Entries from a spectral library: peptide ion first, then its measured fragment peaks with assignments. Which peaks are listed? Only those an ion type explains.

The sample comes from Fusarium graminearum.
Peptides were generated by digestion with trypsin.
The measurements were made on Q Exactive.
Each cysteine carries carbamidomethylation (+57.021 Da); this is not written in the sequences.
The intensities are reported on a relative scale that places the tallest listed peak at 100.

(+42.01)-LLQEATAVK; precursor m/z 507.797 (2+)
<peaks>
[859.491,7.3] "y8"
[746.406,24.2] "y7"
[729.380,16.3] "y7-NH3"
[728.395,5.7] "y7-H2O"
[618.347,14.5] "y6"
[600.331,2.5] "y6-H2O"
[489.305,8.4] "y5"
[418.268,6.4] "y4"
[373.172,3.1] "int EATA"
[364.702,3.7] "y7-H2O²⁺"
[329.148,2.7] "int QEA"
[317.219,5.8] "y3"
[269.187,5.7] "b2"
[258.109,3.3] "int QE"
[251.176,5.2] "b2-H2O"
[246.182,6.1] "y2"
[242.151,3.6] "int LQ"
[241.192,32.8] "a2"
[173.092,3.9] "int AT"
[171.113,3.7] "int AV"
[147.113,11.6] "y1"
[130.087,5.7] "y1-NH3"
[129.103,10.5] "y1-H2O"
[128.107,100.0] "a1"
[101.072,8.4] "Q immonium"
[86.097,65.0] "L/I immonium"
[84.082,8.4] "K-NH3 immonium"
[84.045,4.5] "E-H2O immonium"
[74.061,3.9] "T immonium"
[72.082,16.1] "V immonium"
</peaks>
Probability correct: 85%

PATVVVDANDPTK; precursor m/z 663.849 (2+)
<peaks>
[1229.637,19.6] "y12"
[1158.603,37.4] "y11"
[1057.553,29.3] "y10"
[964.474,3.8] "b10-H2O"
[958.486,100.0] "y9"
[859.418,90.0] "y8"
[760.350,49.3] "y7"
[654.843,7.5] "p-H2O²⁺"
[645.322,30.8] "y6"
[574.285,7.0] "y5"
[468.285,20.0] "b5"
[460.244,12.8] "y4"
[450.272,9.6] "b5-H2O"
[416.145,5.0] "int DAND"
[369.214,50.1] "b4"
[351.204,41.5] "b4-H2O"
[345.214,78.8] "y3"
[341.220,24.4] "a4"
[327.204,7.1] "y3-H2O"
[300.192,7.1] "int TVV"
[270.145,78.5] "b3"
[252.135,45.6] "b3-H2O"
[248.162,8.6] "y2"
[201.124,16.1] "int TV"
[199.145,4.9] "int VV"
[199.109,7.0] "int PT"
[187.072,3.9] "int DA"
[173.129,18.0] "int TV-CO"
[173.092,6.9] "int AT"
[171.149,5.8] "int VV-CO"
[171.113,5.1] "int PT-CO"
[169.098,80.5] "b2"
[159.077,5.3] "int DA-CO"
[147.113,13.4] "y1"
[141.103,61.4] "a2"
[130.087,5.5] "y1-NH3"
[129.103,34.5] "y1-H2O"
</peaks>
Probability correct: 99%

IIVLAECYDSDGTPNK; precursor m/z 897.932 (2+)
<peaks>
[1568.690,13.2] "y14"
[1469.628,22.0] "y13"
[1452.599,2.4] "y13-NH3"
[1451.613,3.0] "y13-H2O"
[1356.543,40.9] "y12"
[1338.526,4.8] "y12-H2O"
[1285.508,28.6] "y11"
[1267.493,8.0] "y11-H2O"
[1156.461,28.1] "y10"
[1139.451,4.0] "y10-H2O M+1"
[1138.451,3.2] "y10-H2O"
[996.434,17.9] "y9"
[978.425,2.9] "y9-H2O"
[833.368,15.1] "y8"
[815.353,2.2] "y8-H2O"
[718.338,17.7] "y7"
[700.327,3.0] "y7-H2O"
[631.308,5.5] "y6"
[516.279,20.5] "y5"
[510.366,3.6] "b5"
[498.268,9.8] "y5-H2O"
[459.258,5.3] "y4"
[439.329,5.7] "b4"
[439.129,4.5] "int CYD"
[413.242,6.8] "int VLAE"
[411.336,2.8] "a4"
[397.283,12.3] "int IVLA"
[361.119,4.0] "int AEC"
[358.209,58.0] "y3"
[341.182,8.0] "y3-NH3"
[340.199,3.9] "y3-H2O"
[326.245,54.2] "b3"
[314.172,5.3] "int LAE"
[290.081,4.1] "int EC"
[284.198,10.3] "int VLA"
[272.071,2.7] "int EC-H2O"
[261.156,6.2] "y2"
[244.130,2.7] "y2-NH3"
[227.176,100.0] "b2"
[213.160,21.6] "int IV"
[212.103,9.4] "int PN"
[201.087,3.6] "int AE"
[199.181,55.5] "a2"
[185.165,13.8] "int IV-CO"
[185.129,5.4] "int LA"
[157.134,2.6] "int LA-CO"
[147.113,3.3] "y1"
[136.076,2.3] "Y immonium"
[129.103,5.0] "y1-H2O"
</peaks>
Probability correct: 99%